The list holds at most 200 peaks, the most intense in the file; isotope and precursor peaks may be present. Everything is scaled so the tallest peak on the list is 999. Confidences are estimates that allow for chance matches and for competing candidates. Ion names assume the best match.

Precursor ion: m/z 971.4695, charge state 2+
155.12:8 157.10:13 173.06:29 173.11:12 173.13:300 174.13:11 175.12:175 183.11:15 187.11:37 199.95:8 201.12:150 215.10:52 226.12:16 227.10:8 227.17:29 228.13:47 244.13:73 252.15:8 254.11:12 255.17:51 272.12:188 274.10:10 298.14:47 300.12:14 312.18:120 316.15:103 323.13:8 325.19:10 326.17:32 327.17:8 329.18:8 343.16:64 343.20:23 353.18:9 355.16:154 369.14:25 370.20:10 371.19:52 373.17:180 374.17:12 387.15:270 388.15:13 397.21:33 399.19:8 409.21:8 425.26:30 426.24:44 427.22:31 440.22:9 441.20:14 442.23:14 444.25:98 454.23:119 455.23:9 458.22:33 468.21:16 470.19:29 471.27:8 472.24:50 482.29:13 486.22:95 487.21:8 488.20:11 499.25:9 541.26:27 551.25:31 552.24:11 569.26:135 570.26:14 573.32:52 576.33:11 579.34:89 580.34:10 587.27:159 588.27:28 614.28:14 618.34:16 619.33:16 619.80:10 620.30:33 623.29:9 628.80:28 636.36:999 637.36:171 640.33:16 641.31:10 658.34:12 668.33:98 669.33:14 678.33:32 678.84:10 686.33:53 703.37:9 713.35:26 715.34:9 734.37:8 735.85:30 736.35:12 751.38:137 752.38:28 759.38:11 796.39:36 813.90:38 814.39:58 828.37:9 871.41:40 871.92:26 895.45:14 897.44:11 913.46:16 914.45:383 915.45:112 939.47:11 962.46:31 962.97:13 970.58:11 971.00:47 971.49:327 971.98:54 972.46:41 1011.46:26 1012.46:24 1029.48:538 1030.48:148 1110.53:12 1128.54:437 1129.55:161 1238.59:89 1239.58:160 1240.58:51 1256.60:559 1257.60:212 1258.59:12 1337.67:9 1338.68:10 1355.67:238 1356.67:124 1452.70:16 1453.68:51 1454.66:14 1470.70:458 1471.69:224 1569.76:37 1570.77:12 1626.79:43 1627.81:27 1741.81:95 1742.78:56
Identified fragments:
  175.12 y1
  312.18 y2
  425.26 y3
  482.29 y4
  579.34 y5
  636.36 y6
  751.38 y7
  914.45 y8
  1029.48 y9
  1128.54 y10
  1256.60 y11
  628.80 y11++
  1355.67 y12
  678.33 y12++
  1470.70 y13
  735.85 y13++
  1569.76 y14
  1626.79 y15
  813.90 y15++
  1741.81 y16
  871.41 y16++
  201.12 b2
  316.15 b3
  373.17 b4
  472.24 b5
  587.27 b6
  686.33 b7
  814.39 b8
  913.46 b9
  619.33 y6-NH3
  1110.53 y10-H2O
  1238.59 y11-H2O
  1239.58 y11-NH3
  619.80 y11-H2O++
  620.30 y11-NH3++
  1452.70 y13-H2O
  1453.68 y13-NH3
  183.11 b2-H2O
  298.14 b3-H2O
  355.16 b4-H2O
  454.23 b5-H2O
  569.26 b6-H2O
  668.33 b7-H2O
  796.39 b8-H2O
  895.45 b9-H2O
  1011.46 b10-NH3
  173.13 a2
  444.25 a5
  658.34 a7
  962.46 parent-H2O++
  157.10 GV internal
  173.06 DG internal
  187.11 VD-CO internal
  215.10 VD internal
  228.13 VQ internal
  272.12 VDG internal
  325.19 GPGL internal
  343.16 DVQ internal
  371.19 VDGV internal
  387.15 DGVD internal
  442.23 VDVQ internal
  174.13 a2 isotope
  374.17 b4 isotope
  388.15 DGVD internal isotope
  455.23 b5-H2O isotope
  570.26 b6-H2O isotope
  580.34 y5 isotope
  588.27 b6 isotope
  637.36 y6 isotope
  669.33 b7-H2O isotope
  736.35 y13++ isotope
  752.38 y7 isotope
  871.92 y16++ isotope
  915.45 y8 isotope
  962.97 parent-H2O++ isotope
  1012.46 b10-NH3 isotope
  1030.48 y9 isotope
  1129.55 y10 isotope
  1240.58 y11-NH3 isotope
  1257.60 y11 isotope
  1356.67 y12 isotope
  1471.69 y13 isotope
  1570.77 y14 isotope
Putative peptide: TVDGVDVQVDYDGPGLHR (99%)
PTMs: none | Elemental formula: C83H128N24O30 | Precursor mass error: +0.8 ppm | Cleavages seen: 16 of 17 | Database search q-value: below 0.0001 | Organism: Frankia alni

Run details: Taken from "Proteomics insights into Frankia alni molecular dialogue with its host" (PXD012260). Sample source (organism): Frankia alni ACN14a. Enzyme: trypsin. The instrument was Q Exactive.